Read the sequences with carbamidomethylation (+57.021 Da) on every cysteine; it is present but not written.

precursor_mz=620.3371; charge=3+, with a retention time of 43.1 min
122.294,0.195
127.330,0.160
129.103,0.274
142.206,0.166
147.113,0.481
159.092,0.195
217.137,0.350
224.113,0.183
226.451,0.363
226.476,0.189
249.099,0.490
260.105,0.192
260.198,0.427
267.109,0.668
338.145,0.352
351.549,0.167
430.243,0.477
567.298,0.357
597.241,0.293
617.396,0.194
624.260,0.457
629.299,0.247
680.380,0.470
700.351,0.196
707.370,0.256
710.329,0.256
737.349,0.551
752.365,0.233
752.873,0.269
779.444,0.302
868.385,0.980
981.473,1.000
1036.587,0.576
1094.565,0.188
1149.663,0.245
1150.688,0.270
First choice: EHAMGAILSGIVLHGPTR
Match confidence: very strong, 99%
Close rivals: none in contention
Modifications: none | Chemical formula: C81H135N25O23S | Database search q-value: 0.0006
Peak identities:
122.294,0.195 "n/a"
127.330,0.160 "n/a"
129.103,0.274 "n/a"
142.206,0.166 "n/a"
147.113,0.481 "n/a"
159.092,0.195 "n/a"
217.137,0.350 "n/a"
224.113,0.183 "n/a"
226.451,0.363 "n/a"
226.476,0.189 "n/a"
249.099,0.490 "b2-H2O"
260.105,0.192 "int(AMG)"
260.198,0.427 "n/a"
267.109,0.668 "b2"
338.145,0.352 "b3"
351.549,0.167 "n/a"
430.243,0.477 "y4"
567.298,0.357 "y5"
597.241,0.293 "b6"
617.396,0.194 "n/a"
624.260,0.457 "n/a"
629.299,0.247 "n/a"
680.380,0.470 "y6"
700.351,0.196 "n/a"
707.370,0.256 "n/a"
710.329,0.256 "b7"
737.349,0.551 "n/a"
752.365,0.233 "n/a"
752.873,0.269 "n/a"
779.444,0.302 "y7"
868.385,0.980 "n/a"
981.473,1.000 "n/a"
1036.587,0.576 "y10"
1094.565,0.188 "n/a"
1149.663,0.245 "y11"
1150.688,0.270 "n/a"

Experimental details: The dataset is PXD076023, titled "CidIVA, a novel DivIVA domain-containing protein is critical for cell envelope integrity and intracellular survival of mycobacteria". Sample conditions: organism: Mycobacterium smegmatis; material: cell lysate immunoprecipitate; treatment: anti-FLAG pull-down; time: 12 h growth. Digestion of the proteins employed trypsin. The measurements used orbitrap as the mass spectrometer and HCD for fragmentation.